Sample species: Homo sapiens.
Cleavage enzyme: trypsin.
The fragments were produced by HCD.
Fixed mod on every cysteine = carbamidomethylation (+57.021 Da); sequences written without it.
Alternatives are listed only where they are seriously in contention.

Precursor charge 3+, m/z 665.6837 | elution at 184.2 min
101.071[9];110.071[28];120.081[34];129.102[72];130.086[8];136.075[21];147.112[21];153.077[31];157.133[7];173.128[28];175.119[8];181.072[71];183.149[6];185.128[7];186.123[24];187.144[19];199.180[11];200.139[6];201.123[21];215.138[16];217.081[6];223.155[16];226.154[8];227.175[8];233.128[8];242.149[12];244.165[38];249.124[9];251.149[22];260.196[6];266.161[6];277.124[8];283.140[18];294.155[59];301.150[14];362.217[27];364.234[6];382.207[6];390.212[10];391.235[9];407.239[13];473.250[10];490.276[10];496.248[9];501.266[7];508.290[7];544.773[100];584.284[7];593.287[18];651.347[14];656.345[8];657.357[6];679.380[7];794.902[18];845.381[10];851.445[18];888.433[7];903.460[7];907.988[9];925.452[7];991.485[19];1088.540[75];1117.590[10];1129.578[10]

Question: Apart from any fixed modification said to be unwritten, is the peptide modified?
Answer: Yes, namely carbamylation on the N-terminus.

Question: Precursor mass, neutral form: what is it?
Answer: 1994.029 Da, calculated as (m/z − 1.00728) × 3.

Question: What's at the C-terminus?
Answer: Lysine, symbol K.

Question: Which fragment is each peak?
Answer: 147.112 [y1]; 244.165 [y2]; 391.235 [y3]; 991.485 [y8]; 496.248 [y8(2+)]; 1088.540 [y9]; 544.773 [y9(2+)]; 794.902 [y14(2+)]; 851.445 [y15(2+)]; 907.988 [y16(2+)]; 181.072 [b1]; 294.155 [b2]; 407.239 [b3]; 508.290 [b4]; 129.102 [y1-18]; 130.086 [y1-17]; 226.154 [y2-18]; 490.276 [b4-18]; 153.077 [a1]; 266.161 [a2]; 173.128 [internal TV-28]; 186.123 [internal GK]; 187.144 [internal IT-28]; 199.180 [internal II-28]; 201.123 [internal TV]; 215.138 [internal IT]; 217.081 [internal SE]; 227.175 [internal II]; 301.150 [internal DGK]; 110.071 [immonium H]; 120.081 [immonium F]

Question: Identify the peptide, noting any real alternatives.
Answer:
- [+43.0058]-HIITVDGKPPTWSEFPK (99%)

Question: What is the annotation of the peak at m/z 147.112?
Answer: For m/z 147.112, the assignment is y1: the last residue (K), charge 1+.

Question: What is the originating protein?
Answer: Fatty acid CoA ligase Acsl3 (ACSL3, O95573), residues 233 to 249.

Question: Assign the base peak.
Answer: m/z 544.773 is y9(2+): the last 9 residues (PPTWSEFPK), charge 2+.

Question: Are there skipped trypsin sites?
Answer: Zero missed sites.